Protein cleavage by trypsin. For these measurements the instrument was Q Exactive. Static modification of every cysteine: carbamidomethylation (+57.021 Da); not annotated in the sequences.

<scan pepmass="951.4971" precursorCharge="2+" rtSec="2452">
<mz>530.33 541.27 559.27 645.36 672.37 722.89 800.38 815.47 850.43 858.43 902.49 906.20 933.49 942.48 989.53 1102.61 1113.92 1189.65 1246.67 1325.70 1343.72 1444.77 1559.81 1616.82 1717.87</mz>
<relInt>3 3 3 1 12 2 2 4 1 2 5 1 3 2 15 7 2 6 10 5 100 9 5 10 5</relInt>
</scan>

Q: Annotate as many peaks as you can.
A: y13 (1343.72), y9 (989.53), y13^2 (672.37), y16 (1616.82), y12 (1246.67), y14 (1444.77), y10 (1102.61), y11 (1189.65), y8 (902.49), y17 (1717.87), y15 (1559.81), y7 (815.47), y4 (530.33), b6 (559.27), b6-H2O (541.27), y14^2 (722.89), prec-H2O^2 (942.48), b9 (800.38), y5 (645.36), y17-H2O^2 (850.43)

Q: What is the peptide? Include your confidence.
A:
  ALTGDTPGSLSSGLDELLR, probability 99%

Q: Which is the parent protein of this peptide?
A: E3 ubiquitin-protein ligase UPL1 (UPL1, Q8GY23), residues 624 to 642; it is shared, with other genes numbering 4.

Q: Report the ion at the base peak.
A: The annotation at m/z 1343.72 is y13, which stands for the last 13 residues (PGSLSSGLDELLR), charge 1+.

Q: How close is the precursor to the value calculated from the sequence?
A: m/z calculated: 951.4944. Resulting error: +2.9 ppm.

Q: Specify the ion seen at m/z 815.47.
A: What appears at m/z 815.47 is y7, namely the last 7 residues (GLDELLR), charge 1+.